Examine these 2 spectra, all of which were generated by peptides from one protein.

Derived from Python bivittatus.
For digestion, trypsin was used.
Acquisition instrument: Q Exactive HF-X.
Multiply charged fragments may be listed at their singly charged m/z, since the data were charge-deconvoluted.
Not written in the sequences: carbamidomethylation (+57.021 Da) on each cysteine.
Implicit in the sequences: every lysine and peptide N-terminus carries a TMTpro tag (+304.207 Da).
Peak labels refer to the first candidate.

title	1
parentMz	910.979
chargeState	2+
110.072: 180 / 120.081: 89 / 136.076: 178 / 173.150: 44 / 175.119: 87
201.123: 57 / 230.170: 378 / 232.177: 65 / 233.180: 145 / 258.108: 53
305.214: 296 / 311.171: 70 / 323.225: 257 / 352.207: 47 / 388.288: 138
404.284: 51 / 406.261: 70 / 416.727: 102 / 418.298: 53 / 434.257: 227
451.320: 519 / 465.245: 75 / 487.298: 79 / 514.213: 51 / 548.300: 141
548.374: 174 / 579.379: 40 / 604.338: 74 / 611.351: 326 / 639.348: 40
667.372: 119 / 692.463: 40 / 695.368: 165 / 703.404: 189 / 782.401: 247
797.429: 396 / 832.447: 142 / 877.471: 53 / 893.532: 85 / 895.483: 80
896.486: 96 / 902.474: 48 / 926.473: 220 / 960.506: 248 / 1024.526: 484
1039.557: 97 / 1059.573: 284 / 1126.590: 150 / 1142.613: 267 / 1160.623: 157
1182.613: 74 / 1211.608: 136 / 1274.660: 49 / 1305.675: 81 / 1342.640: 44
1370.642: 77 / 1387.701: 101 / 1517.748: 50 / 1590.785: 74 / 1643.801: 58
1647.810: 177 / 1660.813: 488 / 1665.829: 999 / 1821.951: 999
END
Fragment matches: 120.081 is immonium F, 305.214 is tag ion, 406.261 is a1, 434.257 is b1, 451.320 is y1, 548.300 is b2, 611.351 is y2, 667.372 is a3, 695.368 is b3, 782.401 is b4, 797.429 is y3, 877.471 is b5-H2O, 895.483 is b5, 926.473 is y4, 1024.526 is b6, 1039.557 is y5, 1126.590 is y6, 1342.640 is a8, 1370.642 is b8, 1387.701 is y8
Peptide call: ENFSLEWCK
Estimated confidence: confident

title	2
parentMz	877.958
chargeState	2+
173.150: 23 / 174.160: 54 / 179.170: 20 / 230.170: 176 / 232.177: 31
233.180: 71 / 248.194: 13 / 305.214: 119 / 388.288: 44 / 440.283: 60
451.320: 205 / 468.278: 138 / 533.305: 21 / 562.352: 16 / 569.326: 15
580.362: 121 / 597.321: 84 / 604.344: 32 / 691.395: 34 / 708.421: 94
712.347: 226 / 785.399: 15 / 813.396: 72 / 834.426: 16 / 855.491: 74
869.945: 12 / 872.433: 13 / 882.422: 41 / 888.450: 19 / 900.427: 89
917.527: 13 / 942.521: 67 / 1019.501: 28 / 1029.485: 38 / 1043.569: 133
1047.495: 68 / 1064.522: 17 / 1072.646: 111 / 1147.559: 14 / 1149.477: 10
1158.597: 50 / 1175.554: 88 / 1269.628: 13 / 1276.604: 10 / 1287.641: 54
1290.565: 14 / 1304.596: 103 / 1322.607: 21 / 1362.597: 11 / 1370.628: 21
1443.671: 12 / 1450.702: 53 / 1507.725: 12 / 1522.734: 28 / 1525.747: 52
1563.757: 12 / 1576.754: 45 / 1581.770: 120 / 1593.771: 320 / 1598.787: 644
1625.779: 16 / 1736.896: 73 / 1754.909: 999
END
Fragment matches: 305.214 is tag ion, 440.283 is a1, 451.320 is y1, 468.278 is b1, 562.352 is y2-H2O, 569.326 is a2, 580.362 is y2, 597.321 is b2, 691.395 is y3-NH3, 708.421 is y3, 712.347 is b3, 785.399 is a4, 813.396 is b4, 855.491 is y4, 872.433 is a5, 882.422 is b5-H2O, 900.427 is b5, 942.521 is y5, 1019.501 is a6, 1029.485 is b6-H2O, 1043.569 is y6, 1047.495 is b6, 1147.559 is a7, 1158.597 is y7, 1175.554 is b7, 1269.628 is y8-H2O, 1276.604 is a8, 1287.641 is y8, 1304.596 is b8, 1754.909 is p
Peptide call: YEDTSFQEK
Estimated confidence: confident

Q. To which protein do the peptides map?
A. Thymidylate kinase (DTYMK, A0A9F2R721).

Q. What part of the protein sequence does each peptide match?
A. ENFSLEWCK (110-118), YEDTSFQEK (151-159).

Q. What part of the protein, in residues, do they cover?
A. Out of 212 residues, 18; that is 8%.